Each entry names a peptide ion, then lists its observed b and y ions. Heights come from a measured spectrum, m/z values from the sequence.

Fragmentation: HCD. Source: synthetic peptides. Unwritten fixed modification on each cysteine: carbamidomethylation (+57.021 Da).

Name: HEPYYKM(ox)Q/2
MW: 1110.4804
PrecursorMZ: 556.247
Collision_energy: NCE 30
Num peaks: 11
147.076 4 y1
267.109 100 b2
294.112 10 y2
422.207 8 y3
527.225 2 b4
585.270 6 y4
690.288 5 b5
748.333 3 y5
818.383 9 b6
845.386 62 y6
974.429 4 y7

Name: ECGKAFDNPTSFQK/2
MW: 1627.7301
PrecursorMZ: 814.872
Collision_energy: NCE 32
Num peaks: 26
147.113 26 y1
275.171 30 y2
290.081 31 b2
347.102 5 b3
422.240 38 y3
475.197 10 b4
509.272 48 y4
510.216 14 b9 2+
546.234 26 b5
610.320 9 y5
641.825 11 y11 2+
670.336 15 y12 2+
693.302 10 b6
707.372 92 y6
750.351 23 y13 2+
808.329 18 b7
821.415 56 y7
922.372 14 b8
936.442 39 y8
1083.510 70 y9
1120.473 5 b10
1154.548 100 y10
1282.643 9 y11
1339.664 32 y12
1354.573 5 b12
1482.632 3 b13

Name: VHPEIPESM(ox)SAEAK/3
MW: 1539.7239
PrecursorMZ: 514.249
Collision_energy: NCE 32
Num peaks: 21
147.113 17 y1
218.150 33 y2
237.135 96 b2
326.652 3 y6 2+
334.187 1 b3
337.187 6 b6 2+
347.193 9 y3
370.168 5 y7 2+
418.230 13 y4
463.230 42 b4
483.216 25 y9 2+
505.262 53 y5
576.314 100 b5
652.297 16 y6
673.367 1 b6
721.335 5 y13 2+
739.329 41 y7
802.409 11 b7
868.372 14 y8
889.441 1 b8
965.424 15 y9

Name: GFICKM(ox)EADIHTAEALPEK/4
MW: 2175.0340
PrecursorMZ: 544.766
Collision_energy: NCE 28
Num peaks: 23
147.113 14 y1
187.108 4 y3 2+
205.097 24 b2
276.155 4 y2
318.181 4 b3
373.208 41 y3
498.261 12 y9 2+
524.252 4 y14 3+
554.803 37 y10 2+
557.329 4 y5
566.950 8 y15 3+
606.307 2 b5
612.317 18 y11 2+
620.294 84 y16 3+
647.836 10 y12 2+
657.989 100 y17 3+
686.372 16 y6
712.357 12 y13 2+
757.409 12 y7
785.875 12 y14 2+
845.882 8 b15 2+
849.922 12 y15 2+
858.457 24 y8

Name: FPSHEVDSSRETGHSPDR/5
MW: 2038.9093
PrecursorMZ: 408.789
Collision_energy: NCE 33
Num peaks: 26
175.119 92 y1
194.103 21 y3 2+
235.113 6 b4 2+
237.619 7 y4 2+
290.146 17 y2
306.148 6 y5 2+
334.659 3 y6 2+
381.183 2 y10 3+
387.199 100 y3
410.194 12 y11 3+
448.536 5 y12 3+
449.704 3 y8 2+
474.231 75 y4
481.559 4 y13 3+
570.259 23 y15 3+
571.271 10 y10 2+
571.765 3 b10 2+
584.264 10 b16 3+
599.270 15 y16 3+
611.290 6 y5
614.787 37 y11 2+
668.311 4 y6
672.300 35 y12 2+
721.835 27 y13 2+
769.359 6 y7
786.356 40 y14 2+

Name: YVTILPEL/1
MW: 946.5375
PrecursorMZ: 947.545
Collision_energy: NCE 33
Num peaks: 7
261.145 8 y2
263.139 54 b2
358.197 99 y3
364.187 100 b3
471.281 19 y4
477.271 23 b4
590.355 3 b5

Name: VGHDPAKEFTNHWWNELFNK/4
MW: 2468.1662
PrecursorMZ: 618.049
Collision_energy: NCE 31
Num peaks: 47
147.113 25 y1
157.097 8 b2
205.095 1 b4 2+
261.156 46 y2
294.156 25 b3
408.224 35 y3
409.183 100 b4
417.709 9 b8 2+
445.214 2 b12 3+
475.740 2 y7 2+
491.243 2 b9 2+
506.236 3 b5
507.241 7 b13 3+
521.308 19 y4
541.767 2 b10 2+
568.780 6 y8 2+
569.267 3 b14 3+
577.273 27 b6
598.788 6 b11 2+
607.281 2 b15 3+
631.641 6 y14 3+
637.309 8 y9 2+
655.320 4 y15 3+
667.318 30 b12 2+
687.671 32 y16 3+
687.990 52 b17 3+
694.331 6 y10 2+
705.368 7 b7
726.013 9 y17 3+
744.855 10 y11 2+
760.357 13 b13 2+
764.394 33 y6
771.699 5 y18 3+
790.707 18 y19 3+
818.389 18 y12 2+
834.410 3 b8
853.397 6 b14 2+
882.910 18 y13 2+
910.419 9 b15 2+
946.958 9 y14 2+
950.473 44 y7
974.940 18 b16 2+
982.476 8 y15 2+
1031.002 8 y16 2+
1031.482 19 b17 2+
1136.552 14 y8
1196.569 3 b11

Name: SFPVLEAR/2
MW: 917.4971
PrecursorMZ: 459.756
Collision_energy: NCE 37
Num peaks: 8
175.119 27 y1
235.108 9 b2
246.156 53 y2
342.706 17 y6 2+
375.199 17 y3
488.283 100 y4
587.351 71 y5
684.404 91 y6

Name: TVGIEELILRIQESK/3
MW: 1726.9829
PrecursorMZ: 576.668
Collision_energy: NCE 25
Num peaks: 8
201.123 12 b2
234.145 2 y2
258.145 2 b3
614.867 2 y10 2+
679.388 10 y11 2+
735.930 3 y12 2+
764.441 100 y13 2+
813.975 1 y14 2+

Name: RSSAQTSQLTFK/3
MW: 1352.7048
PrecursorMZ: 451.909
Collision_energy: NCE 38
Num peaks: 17
147.113 39 y1
201.608 2 b4 2+
244.140 5 b2
265.638 2 b5 2+
294.181 41 y2
316.162 1 b6 2+
331.172 43 b3
395.229 37 y3
402.210 100 b4
508.313 20 y4
530.268 46 b5
631.316 5 b6
636.372 9 y5
718.348 3 b7
723.404 16 y6
824.451 9 y7
846.406 3 b8